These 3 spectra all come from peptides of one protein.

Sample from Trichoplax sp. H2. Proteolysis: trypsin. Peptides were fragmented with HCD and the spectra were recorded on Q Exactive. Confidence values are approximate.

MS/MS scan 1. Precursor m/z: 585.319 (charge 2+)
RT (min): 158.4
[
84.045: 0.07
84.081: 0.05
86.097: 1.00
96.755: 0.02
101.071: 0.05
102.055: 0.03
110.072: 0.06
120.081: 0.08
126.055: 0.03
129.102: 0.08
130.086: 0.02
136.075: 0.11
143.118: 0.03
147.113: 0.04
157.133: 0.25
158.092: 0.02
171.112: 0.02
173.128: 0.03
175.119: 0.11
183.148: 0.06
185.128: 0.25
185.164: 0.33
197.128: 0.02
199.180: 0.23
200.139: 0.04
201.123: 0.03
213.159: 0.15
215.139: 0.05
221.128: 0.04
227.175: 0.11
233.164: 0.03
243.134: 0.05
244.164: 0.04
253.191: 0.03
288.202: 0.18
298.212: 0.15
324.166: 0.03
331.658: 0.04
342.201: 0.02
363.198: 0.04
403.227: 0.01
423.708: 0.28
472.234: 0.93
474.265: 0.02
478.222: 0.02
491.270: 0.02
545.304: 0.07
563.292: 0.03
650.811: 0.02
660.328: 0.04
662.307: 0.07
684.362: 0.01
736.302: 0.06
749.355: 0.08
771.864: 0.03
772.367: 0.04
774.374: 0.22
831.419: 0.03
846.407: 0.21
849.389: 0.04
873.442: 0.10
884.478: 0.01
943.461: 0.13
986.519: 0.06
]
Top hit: ILPPGEWTTR
Assignment confidence: 0.99
Assignments:
86.097,imm(L/I)
472.234,y8++
423.708,y7++
199.180,a2
846.407,y7
943.461,y8
175.119,y1
227.175,b2
749.355,y6
84.045,imm(E-H2O)
102.055,imm(E)
563.292,y4
158.092,y1-NH3

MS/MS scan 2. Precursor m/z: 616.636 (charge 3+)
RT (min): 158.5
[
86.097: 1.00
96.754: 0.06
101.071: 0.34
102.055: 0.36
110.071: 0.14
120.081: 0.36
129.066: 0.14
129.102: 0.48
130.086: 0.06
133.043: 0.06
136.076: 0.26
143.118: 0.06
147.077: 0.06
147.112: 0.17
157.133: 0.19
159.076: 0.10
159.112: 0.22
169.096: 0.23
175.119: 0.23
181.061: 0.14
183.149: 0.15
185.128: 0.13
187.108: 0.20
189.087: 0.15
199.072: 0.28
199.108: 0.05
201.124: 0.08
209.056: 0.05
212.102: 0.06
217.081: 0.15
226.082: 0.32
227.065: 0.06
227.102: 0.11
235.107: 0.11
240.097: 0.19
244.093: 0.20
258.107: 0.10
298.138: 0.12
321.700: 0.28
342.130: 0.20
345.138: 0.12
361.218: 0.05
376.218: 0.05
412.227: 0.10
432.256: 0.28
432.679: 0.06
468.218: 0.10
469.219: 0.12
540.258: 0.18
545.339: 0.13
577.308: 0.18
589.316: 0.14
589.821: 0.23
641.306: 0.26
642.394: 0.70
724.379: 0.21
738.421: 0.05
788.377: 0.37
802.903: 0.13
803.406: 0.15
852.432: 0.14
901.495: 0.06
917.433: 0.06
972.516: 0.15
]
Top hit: ENPEDYKAC(cam)VPLAVSR
Assignment confidence: 0.99
Assignments:
86.097,imm(L/I)
642.394,y6
102.055,a1
226.082,b2-H2O
321.700,y6++
432.256,y4
136.076,imm(Y)
175.119,y1
342.130,internal PED
244.093,b2
803.406,y14++ iso1
545.339,y5
802.903,y14++
901.495,y8
133.043,imm(C(cam))
227.065,b2-NH3
361.218,y3
Another precursor seems to contribute: VSEQFTAM(ox)FR, charge 2, m/z 616.29; its peaks: b2 187.108, y3 469.219, y4 540.258, y5 641.306, y6 788.377

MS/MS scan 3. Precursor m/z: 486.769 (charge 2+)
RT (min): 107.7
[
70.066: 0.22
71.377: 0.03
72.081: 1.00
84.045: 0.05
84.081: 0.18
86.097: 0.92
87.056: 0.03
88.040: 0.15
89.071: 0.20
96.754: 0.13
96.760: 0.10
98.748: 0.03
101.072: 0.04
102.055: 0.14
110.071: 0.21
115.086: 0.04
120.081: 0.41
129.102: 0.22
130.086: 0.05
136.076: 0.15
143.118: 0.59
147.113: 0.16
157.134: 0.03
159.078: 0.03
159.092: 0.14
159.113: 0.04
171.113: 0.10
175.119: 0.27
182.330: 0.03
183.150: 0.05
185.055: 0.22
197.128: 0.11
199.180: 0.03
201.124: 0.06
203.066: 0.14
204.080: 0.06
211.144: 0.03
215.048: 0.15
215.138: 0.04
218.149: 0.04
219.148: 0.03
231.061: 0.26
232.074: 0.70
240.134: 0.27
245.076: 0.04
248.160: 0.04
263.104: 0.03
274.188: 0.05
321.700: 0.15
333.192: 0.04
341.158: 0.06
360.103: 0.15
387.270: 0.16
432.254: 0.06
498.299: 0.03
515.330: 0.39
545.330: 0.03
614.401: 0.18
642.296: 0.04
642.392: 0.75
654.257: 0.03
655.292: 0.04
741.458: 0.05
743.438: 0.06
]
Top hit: AC(cam)VPLAVSR
Assignment confidence: 0.98
Assignments:
72.081,imm(V)
86.097,imm(L/I)
642.392,y6
232.074,b2
143.118,internal AV-CO
175.119,y1
70.066,imm(P)
321.700,y6++
197.128,internal VP
171.113,internal AV
204.080,a2
432.254,y4
741.458,y7
183.150,internal PL-CO
211.144,internal PL
545.330,y5
Another precursor seems to contribute: DDEVQIVR, charge 2, m/z 487.25; its peaks: b2 231.061, y2 274.188, b3 360.103, y3 387.270, y4 515.330, y5 614.401, y6 743.438

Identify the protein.
AP-2 complex subunit alpha (TRIADDRAFT_19420, B3RL03, Trichoplax adhaerens).

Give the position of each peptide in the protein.
ILPPGEWTTR (181-190), ENPEDYKACVPLAVSR (216-231), ACVPLAVSR (223-231).

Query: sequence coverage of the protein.
26 of the 932 residues, or 3%.